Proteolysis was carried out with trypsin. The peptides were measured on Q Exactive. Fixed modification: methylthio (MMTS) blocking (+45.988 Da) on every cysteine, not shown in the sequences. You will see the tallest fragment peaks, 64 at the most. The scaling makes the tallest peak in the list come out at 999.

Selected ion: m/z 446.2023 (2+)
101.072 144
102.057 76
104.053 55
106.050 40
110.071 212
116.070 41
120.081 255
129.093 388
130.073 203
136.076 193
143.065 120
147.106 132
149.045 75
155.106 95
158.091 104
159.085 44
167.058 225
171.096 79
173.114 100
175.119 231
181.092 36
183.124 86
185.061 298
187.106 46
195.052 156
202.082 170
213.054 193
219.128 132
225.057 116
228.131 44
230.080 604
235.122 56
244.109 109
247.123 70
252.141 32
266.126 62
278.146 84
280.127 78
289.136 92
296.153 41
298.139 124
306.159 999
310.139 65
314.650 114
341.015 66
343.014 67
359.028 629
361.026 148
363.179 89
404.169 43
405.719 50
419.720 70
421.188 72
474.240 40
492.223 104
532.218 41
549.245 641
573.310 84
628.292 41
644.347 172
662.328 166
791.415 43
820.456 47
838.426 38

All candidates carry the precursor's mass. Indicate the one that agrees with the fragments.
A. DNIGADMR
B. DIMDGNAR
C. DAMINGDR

Chosen: A (DNIGADMR). For the b and y ions, the match counts are 7 for A, 2 for B and 1 for C.

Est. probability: 99%
Peak identities: 104.053 -> immonium M | 158.091 -> y1-NH3 | 175.119 -> y1 | 202.082 -> a2 | 230.080 -> b2 | 289.136 -> y2-NH3 | 306.159 -> y2 | 421.188 -> y3 | 492.223 -> y4 | 532.218 -> y5-NH3 | 549.245 -> y5 | 662.328 -> y6